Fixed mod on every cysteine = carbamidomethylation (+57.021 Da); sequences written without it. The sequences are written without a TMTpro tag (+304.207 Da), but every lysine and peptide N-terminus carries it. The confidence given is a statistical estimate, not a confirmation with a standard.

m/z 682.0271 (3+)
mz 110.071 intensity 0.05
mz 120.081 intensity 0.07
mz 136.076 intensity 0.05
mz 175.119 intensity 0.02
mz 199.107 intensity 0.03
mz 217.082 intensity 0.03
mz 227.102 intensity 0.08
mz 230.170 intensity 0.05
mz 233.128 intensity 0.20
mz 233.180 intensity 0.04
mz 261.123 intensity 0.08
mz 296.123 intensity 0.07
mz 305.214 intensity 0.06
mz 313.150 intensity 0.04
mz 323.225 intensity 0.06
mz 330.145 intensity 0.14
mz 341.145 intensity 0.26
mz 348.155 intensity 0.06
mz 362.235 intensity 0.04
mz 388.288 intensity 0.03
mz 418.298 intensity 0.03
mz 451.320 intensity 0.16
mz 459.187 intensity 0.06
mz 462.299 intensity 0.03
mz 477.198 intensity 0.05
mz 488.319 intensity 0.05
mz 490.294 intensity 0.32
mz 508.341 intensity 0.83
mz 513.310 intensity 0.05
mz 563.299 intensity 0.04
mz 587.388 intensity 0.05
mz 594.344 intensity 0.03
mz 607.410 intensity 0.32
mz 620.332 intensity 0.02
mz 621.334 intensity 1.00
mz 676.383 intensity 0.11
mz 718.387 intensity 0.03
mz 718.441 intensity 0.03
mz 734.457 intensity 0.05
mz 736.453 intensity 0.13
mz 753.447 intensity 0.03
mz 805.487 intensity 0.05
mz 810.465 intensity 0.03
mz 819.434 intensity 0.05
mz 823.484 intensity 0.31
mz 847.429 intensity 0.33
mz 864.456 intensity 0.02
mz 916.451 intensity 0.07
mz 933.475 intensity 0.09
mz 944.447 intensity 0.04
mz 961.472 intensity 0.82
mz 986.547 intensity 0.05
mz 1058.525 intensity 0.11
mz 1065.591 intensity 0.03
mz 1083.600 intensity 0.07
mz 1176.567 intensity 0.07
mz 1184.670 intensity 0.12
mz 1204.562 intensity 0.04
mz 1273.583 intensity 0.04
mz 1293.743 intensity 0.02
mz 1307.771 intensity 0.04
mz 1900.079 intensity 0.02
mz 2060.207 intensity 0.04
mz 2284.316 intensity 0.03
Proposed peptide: GQMPENPYSEVGK, almost certain, 99%
Molecular formula: C77[13C]14H144N18[15N]4O28S; Bond coverage: 12 of 12; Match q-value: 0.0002; Neutral mass: 2043.059 Da
Peaks accounted for: 451.320 (y1), 508.341 (y2), 607.410 (y3), 736.453 (y4), 823.484 (y5), 986.547 (y6), 1083.600 (y7), 362.235 (b1), 490.294 (b2), 621.334 (b3), 718.387 (b4), 847.429 (b5), 961.472 (b6), 1058.525 (b7), 718.441 (y4-18), 1065.591 (y7-18), 944.447 (b6-17), 1204.562 (b8-17), 462.299 (a2), 819.434 (a5), 933.475 (a6), 199.107 (internal PE-28), 217.082 (internal SE), 227.102 (internal PE), 233.128 (internal PY-28), 261.123 (internal PY), 330.145 (internal PYS-18), 341.145 (internal PEN), 348.155 (internal PYS), 477.198 (internal PYSE), 136.076 (imm Y), 305.214 (cleaved tag)

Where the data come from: Taxonomy: Rattus norvegicus. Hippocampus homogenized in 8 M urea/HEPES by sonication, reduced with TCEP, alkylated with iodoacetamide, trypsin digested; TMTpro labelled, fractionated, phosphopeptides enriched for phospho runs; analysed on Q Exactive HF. Recorded for this sample: material: hippocampus; time: aged (70 weeks old at start); tmt mix: ethanol gavage and water gavage rats; fraction: 21. Digestion was done with trypsin. For these measurements the instrument was Q Exactive HF.